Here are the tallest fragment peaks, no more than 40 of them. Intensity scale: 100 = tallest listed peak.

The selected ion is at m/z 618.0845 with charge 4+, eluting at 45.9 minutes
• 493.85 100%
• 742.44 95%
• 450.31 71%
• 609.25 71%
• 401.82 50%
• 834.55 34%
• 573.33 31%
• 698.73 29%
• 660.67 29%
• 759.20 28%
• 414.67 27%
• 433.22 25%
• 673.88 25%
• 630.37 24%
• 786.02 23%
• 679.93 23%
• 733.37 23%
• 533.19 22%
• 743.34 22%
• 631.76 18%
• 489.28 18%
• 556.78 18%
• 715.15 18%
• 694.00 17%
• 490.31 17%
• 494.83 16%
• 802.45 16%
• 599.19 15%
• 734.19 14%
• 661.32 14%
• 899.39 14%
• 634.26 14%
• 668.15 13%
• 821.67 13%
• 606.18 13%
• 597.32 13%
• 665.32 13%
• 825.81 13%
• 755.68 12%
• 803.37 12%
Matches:
1) [TMT6plex]-AASGGAALASPGPGTGSGAPAGSGGK[TMT6plex], probability 0.90
Modifications: a TMT 6/10/11-plex tag on the N-terminus and a TMT 6/10/11-plex tag on K26
Molecular formula: C98[13C]8H175N29[15N]2O36
Theoretical neutral mass: 2468.3025 Da
Precursor error: +2.6 ppm
Bond coverage: 9 of 25
Protein: Ras-interacting protein 1 (RASIP1, Q5U651)
Organism: Homo sapiens
Precursor neutral mass: 2468.309 Da
Identified fragments:
mz,ion
433.22,y2
634.26,y5
802.45,y7
401.82,y7 2+
665.32,y14 2+
694.00,y15 2+
742.44,y16 2+
786.02,y17 2+
821.67,y18 2+
573.33,b5
899.39,b9
450.31,b9 2+
493.85,b10 2+
834.55,b19 2+

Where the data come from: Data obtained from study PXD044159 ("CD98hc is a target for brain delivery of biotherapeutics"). The sample under study is from Homo sapiens. The enzyme used for digestion was trypsin. The fragmentation method was CID, and the measurements were made on Orbitrap Fusion. Fragments were measured at unit resolution, so match them within 0.5 m/z.